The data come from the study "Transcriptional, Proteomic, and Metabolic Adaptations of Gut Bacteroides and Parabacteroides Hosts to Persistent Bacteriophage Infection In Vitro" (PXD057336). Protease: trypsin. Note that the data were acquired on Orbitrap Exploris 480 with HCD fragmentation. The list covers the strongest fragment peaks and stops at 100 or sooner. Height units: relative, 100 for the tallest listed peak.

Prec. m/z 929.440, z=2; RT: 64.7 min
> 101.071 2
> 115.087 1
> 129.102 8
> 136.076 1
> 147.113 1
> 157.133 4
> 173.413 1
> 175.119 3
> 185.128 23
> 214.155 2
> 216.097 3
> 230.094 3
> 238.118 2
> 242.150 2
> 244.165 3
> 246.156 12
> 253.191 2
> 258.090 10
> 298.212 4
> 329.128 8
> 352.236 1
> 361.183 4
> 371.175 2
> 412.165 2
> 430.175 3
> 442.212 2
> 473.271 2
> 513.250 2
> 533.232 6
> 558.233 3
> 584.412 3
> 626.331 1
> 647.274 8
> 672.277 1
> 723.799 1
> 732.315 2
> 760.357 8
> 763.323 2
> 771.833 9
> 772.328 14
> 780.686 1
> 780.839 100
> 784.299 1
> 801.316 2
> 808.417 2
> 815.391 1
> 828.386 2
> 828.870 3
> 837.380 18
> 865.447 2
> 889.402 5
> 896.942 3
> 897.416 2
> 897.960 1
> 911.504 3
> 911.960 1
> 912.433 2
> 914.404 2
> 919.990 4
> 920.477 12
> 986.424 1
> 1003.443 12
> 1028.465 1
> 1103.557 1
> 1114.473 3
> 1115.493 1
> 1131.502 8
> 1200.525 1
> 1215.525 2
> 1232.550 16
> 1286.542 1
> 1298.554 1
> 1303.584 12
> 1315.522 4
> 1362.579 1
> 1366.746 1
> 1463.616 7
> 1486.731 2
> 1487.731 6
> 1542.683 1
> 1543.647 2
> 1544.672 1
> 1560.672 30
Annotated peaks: 175.119 y1, 246.156 y2, 361.183 y3, 533.232 y5, 647.274 y6, 760.357 y7, 889.402 y8, 1003.443 y9, 1131.502 y10, 1232.550 y11, 1303.584 y12, 1463.616 y13, 732.315 y13++, 1560.672 y14, 780.839 y14++, 837.380 y15++, 185.128 b2, 298.212 b3, 626.331 b6, 986.424 y9-NH3, 1114.473 y10-NH3, 1215.525 y11-NH3, 723.799 y13-NH3++, 1543.647 y14-NH3, 771.833 y14-H2O++, 772.328 y14-NH3++, 828.870 y15-NH3++, 157.133 a2, 230.094 int. PC(cam)-CO, 258.090 int. PC(cam), 329.128 int. PC(cam)A, 371.175 int. LPC(cam), 430.175 int. PC(cam)AT, 442.212 int. ALPC(cam), 558.233 int. PC(cam)ATQ, 672.277 int. PC(cam)ATQN, 101.071 imm(Q)
First choice: IALPC(cam)ATQNELNGDDAR
Confidence in the match: firm
Chemical formula: C75H124N24O29S; Monoisotopic mass: 1856.8687 Da; Share of listed intensity explained: 78%; Cleavages seen: 14 of 16; Residues the ladder does not order: I1-A2, G13-D14